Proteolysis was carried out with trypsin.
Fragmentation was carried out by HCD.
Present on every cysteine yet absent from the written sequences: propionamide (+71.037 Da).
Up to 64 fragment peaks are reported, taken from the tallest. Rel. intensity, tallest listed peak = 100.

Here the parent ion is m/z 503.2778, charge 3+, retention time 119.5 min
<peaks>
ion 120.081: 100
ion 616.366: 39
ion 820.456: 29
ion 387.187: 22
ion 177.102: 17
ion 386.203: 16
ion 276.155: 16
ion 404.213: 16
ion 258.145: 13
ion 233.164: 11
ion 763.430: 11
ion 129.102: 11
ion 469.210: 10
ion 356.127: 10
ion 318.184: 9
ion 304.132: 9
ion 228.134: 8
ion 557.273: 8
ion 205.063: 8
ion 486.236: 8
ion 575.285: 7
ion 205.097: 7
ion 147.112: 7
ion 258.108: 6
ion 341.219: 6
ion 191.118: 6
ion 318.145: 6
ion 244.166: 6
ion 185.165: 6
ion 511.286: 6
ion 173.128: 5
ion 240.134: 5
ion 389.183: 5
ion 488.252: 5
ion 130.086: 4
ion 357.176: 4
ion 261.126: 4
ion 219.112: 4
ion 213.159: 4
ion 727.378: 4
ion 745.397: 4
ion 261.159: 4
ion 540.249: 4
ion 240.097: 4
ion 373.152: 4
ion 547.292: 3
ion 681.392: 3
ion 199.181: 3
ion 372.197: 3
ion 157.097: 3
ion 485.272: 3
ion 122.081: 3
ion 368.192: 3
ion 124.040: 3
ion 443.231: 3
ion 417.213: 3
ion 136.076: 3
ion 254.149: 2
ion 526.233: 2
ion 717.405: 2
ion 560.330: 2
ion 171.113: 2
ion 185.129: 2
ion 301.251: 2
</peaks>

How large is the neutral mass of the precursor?
Using (m/z − 1.00728) × 3, the mass is 1506.812 Da.

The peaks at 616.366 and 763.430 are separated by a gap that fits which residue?
The match is phenylalanine (F): gap 147.064, residue mass 147.068.

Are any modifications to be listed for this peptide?
Yes, list oxidation on M3.

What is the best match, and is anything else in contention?
VGM[+15.9949]LASLGFLVQEK (0.99)

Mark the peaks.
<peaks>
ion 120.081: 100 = imm. F
ion 616.366: 39 = y5
ion 820.456: 29 = y7
ion 387.187: 22 = y3-NH3
ion 177.102: 17 = int GF-CO
ion 386.203: 16 = y3-H2O
ion 276.155: 16 = y2
ion 404.213: 16 = y3
ion 258.145: 13 = y2-H2O
ion 233.164: 11 = int FL-CO
ion 763.430: 11 = y6
ion 129.102: 11 = a2
ion 469.210: 10 = ?
ion 356.127: 10 = ?
ion 318.184: 9 = ?
ion 304.132: 9 = b3
ion 228.134: 8 = int VQ
ion 557.273: 8 = b6-H2O
ion 205.063: 8 = int GM[+15.9949]
ion 486.236: 8 = ?
ion 575.285: 7 = b6
ion 205.097: 7 = int GF
ion 147.112: 7 = y1
ion 258.108: 6 = int QE
ion 341.219: 6 = int LVQ
ion 191.118: 6 = ?
ion 318.145: 6 = int GM[+15.9949]L
ion 244.166: 6 = ?
ion 185.165: 6 = int LV-CO
ion 511.286: 6 = b6-CH4SO
ion 173.128: 5 = ?
ion 240.134: 5 = b3-CH4SO
ion 389.183: 5 = int GM[+15.9949]LA
ion 488.252: 5 = b5
ion 130.086: 4 = y1-NH3
ion 357.176: 4 = int VQE
ion 261.126: 4 = int M[+15.9949]L
ion 219.112: 4 = ?
ion 213.159: 4 = int LV
ion 727.378: 4 = b8-H2O
ion 745.397: 4 = b8
ion 261.159: 4 = int FL
ion 540.249: 4 = ?
ion 240.097: 4 = int QE-H2O
ion 373.152: 4 = ?
ion 547.292: 3 = a6
ion 681.392: 3 = b8-CH4SO
ion 199.181: 3 = ?
ion 372.197: 3 = ?
ion 157.097: 3 = b2
ion 485.272: 3 = y4-H2O
ion 122.081: 3 = ?
ion 368.192: 3 = ?
ion 124.040: 3 = ?
ion 443.231: 3 = ?
ion 417.213: 3 = b4
ion 136.076: 3 = ?
ion 254.149: 2 = ?
ion 526.233: 2 = ?
ion 717.405: 2 = ?
ion 560.330: 2 = ?
ion 171.113: 2 = int LG
ion 185.129: 2 = int LA
ion 301.251: 2 = ?
</peaks>

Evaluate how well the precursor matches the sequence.
The m/z calculates to 503.2778, so the error is 0.0 ppm.

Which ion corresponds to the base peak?
Peak at m/z 120.081, assigned imm. F: the immonium ion of phenylalanine.

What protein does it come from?
Chlorophyll a-b binding protein, chloroplastic (PANT1444_LOCUS19703, A0A7S0I2G8, Phaeocystis antarctica), residues 20 to 33.

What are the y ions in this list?
y1, y2, y3, y5, y6 and y7.